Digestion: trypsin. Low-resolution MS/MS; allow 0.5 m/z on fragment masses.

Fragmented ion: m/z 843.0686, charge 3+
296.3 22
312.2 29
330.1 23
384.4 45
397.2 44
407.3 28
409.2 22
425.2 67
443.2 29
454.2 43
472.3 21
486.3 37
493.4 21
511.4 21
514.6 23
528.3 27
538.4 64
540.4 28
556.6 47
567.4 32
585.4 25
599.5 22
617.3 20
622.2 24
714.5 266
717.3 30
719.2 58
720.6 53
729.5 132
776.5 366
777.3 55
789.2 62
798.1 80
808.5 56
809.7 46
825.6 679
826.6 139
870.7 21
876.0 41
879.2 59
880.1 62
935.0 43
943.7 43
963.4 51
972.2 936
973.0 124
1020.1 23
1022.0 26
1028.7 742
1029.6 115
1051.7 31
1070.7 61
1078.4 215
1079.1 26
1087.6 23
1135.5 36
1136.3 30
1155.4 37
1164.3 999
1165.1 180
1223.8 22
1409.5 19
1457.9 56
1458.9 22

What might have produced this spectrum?
TVGDVIGQYHPHGDSSVYEAMVR[+10.0083]
Match probability: 99%

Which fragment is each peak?
1164.3 -> y21^2, 972.2 -> y17^2, 1028.7 -> y18^2, 825.6 -> b16^2, 776.5 -> y21^3, 1078.4 -> y19^2, 729.5 -> y13^2, 798.1 -> y14^2, 1070.7 -> b10, 397.2 -> y3-H2O, 943.7 -> y16^2, 486.3 -> y4, 1135.5 -> y20^2, 1051.7 -> y9, 585.4 -> b6, 472.3 -> b5